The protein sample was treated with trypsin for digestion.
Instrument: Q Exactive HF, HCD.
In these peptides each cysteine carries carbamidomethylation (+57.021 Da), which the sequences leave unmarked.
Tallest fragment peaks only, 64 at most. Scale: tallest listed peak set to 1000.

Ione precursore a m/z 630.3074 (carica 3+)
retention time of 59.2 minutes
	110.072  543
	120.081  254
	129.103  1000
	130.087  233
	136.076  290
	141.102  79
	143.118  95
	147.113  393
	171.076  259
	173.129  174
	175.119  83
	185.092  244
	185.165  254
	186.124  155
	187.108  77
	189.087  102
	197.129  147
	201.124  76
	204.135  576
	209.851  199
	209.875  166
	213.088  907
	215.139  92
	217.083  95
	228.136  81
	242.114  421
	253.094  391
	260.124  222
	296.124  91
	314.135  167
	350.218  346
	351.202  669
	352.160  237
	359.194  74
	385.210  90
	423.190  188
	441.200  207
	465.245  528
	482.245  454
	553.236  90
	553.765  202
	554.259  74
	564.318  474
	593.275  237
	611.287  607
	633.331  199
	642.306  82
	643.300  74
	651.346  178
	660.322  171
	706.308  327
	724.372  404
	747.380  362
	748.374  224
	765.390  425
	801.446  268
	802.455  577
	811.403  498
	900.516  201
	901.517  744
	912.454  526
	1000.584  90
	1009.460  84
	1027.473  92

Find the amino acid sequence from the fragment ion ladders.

Converting the precursor at m/z 630.3074 (3+) to neutral mass gives 1887.900 Da.

y ladder, starting at 19.018 for water plus a proton, read from the C-terminus:
y1 147.113: +128.095 = K
y2 204.135: +57.022 = G
y3 351.202: +147.067 = F
y4 482.245: +131.043 = M
y5 611.287: +129.042 = E
y6 724.372: +113.085 = L/I
y7 811.403: +87.031 = S
y8 912.454: +101.051 = T
y9 1027.473: +115.019 = D
MH+ - last y ion: 861.43 = a stretch that the mass alone does not identify

b ions: N-terminus first, starting mass one proton (1.007):
b(n) 350.218: +349.211 = a stretch that the mass alone does not identify
b(n) 465.245: +115.027 = D
b(n) 564.318: +99.073 = V
b(n) 651.346: +87.028 = S
b(n) 765.390: +114.044 = N

Joining the ladders at b 765.390 and y 1027.473: 97.05 = P

Together the steps give [349.211]DVSNPDTSLEMFGK, with each open stretch written as its mass. L stands for leucine or isoleucine, which have the same mass.

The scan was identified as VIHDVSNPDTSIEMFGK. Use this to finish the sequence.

349.211 Da is VIH, whose residues add up to 349.211.
Calculated mass 1887.904 Da; observed 1887.900 Da.

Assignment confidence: 99%
Assigned peaks:
  129.10 y1-H2O
  213.09 int. PD
  351.20 y3
  611.29 y5
  204.14 y2
  110.07 imm(H)
  465.25 b4
  912.45 y8
  811.40 y7
  564.32 b5
  482.25 y4
  765.39 b7
  724.37 y6
  147.11 y1
  253.09 int. HD
  747.38 b7-H2O
  350.22 b3
  171.08 int. TS-H2O
  120.08 imm(F)
  185.17 a2
  185.09 int. PD-CO
  593.28 y5-H2O
  352.16 int. HDV
  130.09 y1-NH3
  748.37 b7-NH3
  553.77 y10-H2O²⁺
  633.33 b6-H2O
  651.35 b6
  173.13 int. SI-CO
  314.14 int. PDT
  186.12 y2-H2O
  189.09 int. TS
  217.08 int. DT
  1027.47 y9
  296.12 int. PDT-H2O
  1009.46 y9-H2O
  187.11 y2-NH3
  201.12 int. SI
  554.26 y10-NH3²⁺